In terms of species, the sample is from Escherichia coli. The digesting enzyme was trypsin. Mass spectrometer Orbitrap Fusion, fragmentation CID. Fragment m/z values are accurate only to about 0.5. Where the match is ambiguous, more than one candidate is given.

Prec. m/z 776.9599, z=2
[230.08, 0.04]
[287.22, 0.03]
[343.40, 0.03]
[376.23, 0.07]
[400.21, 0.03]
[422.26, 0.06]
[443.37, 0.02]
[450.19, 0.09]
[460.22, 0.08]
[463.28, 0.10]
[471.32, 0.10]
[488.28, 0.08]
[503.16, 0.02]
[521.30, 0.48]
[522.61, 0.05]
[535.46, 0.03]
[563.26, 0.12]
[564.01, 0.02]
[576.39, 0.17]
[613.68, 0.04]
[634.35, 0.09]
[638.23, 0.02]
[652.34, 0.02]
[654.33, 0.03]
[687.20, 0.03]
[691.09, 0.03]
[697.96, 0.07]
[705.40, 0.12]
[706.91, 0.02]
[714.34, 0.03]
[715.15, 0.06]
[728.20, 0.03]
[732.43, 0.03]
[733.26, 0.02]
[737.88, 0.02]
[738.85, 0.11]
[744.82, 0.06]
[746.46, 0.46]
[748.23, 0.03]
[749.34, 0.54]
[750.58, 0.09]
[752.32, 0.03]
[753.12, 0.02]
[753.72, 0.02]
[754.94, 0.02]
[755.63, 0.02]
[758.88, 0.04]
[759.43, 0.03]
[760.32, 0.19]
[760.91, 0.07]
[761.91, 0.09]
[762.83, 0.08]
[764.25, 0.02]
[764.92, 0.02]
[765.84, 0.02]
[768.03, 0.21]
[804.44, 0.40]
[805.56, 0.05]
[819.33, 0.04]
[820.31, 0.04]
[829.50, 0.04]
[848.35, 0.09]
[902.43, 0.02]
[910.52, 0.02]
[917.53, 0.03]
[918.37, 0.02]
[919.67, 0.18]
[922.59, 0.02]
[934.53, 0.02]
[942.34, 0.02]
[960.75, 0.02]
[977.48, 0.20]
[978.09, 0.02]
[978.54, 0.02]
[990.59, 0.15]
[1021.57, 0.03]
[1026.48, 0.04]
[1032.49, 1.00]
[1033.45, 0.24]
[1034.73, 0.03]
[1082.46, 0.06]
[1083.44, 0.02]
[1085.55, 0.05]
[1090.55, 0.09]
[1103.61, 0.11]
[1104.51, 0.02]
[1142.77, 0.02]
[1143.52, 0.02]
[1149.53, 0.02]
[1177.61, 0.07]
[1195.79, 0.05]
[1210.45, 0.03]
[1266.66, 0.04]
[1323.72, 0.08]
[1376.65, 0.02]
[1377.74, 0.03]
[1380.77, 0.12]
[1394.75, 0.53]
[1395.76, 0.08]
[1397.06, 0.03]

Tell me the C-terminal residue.
Lysine, K.

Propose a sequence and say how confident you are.
1) (+229.16)-GYLADVELSK(+229.16) (secure)

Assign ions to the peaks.
749.34: b5 | 804.44: y5 | 768.03: parent-H2O++ | 977.48: b7 | 919.67: y6 | 576.39: y3 | 990.59: y7 | 705.40: y4 | 563.26: b3 | 1103.61: y8 | 463.28: y2 | 848.35: b6 | 450.19: b2 | 1090.55: b8 | 634.35: b4 | 460.22: y6++ | 376.23: y1 | 1177.61: b9 | 422.26: a2 | 805.56: y5 13C | 1085.55: y8-H2O | 1266.66: y9 | 287.22: b1 | 1104.51: y8 13C | 902.43: y6-NH3

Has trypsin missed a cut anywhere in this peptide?
None present.

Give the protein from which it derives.
ATP synthase subunit alpha (atpA, P0ABB2), residues 454 to 463.